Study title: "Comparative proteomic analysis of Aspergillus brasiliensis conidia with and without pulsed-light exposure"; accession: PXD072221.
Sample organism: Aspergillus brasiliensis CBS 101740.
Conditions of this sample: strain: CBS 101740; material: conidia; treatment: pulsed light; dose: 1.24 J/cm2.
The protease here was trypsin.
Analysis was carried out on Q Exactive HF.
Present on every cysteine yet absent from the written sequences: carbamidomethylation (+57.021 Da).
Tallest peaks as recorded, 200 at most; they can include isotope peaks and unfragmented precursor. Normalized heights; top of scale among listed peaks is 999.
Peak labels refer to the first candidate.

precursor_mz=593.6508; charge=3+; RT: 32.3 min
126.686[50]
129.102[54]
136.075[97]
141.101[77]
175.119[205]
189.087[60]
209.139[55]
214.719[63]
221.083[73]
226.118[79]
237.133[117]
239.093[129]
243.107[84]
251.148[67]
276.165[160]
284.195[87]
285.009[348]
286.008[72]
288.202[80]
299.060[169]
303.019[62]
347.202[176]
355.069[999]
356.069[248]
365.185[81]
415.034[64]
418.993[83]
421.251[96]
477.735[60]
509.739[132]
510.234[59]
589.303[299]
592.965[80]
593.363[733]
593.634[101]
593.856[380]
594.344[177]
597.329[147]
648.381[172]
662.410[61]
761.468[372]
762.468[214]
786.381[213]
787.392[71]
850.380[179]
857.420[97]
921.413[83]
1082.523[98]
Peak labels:
- 761.468: b8
- 589.303: y5
- 762.468: b8 13C
- 786.381: y8-64
- 175.119: y1
- 850.380: y8
- 347.202: y3
- 276.165: y2
- 509.739: y10(2+)
- 1082.523: y12-64
- 857.420: y9-64
- 421.251: int GIIH
- 284.195: b3
- 921.413: y9
- 226.118: int GAP
- 477.735: y10-64(2+)
Top hit: IGIIHVGAPAGGM[Oxidation]NQATR 0.90
Monoisotopic mass: 1777.9257 Da; Error: +2.7 ppm; From protein: ATP-dependent 6-phosphofructokinase (ASPBRDRAFT_58280, A0A1L9U9F6)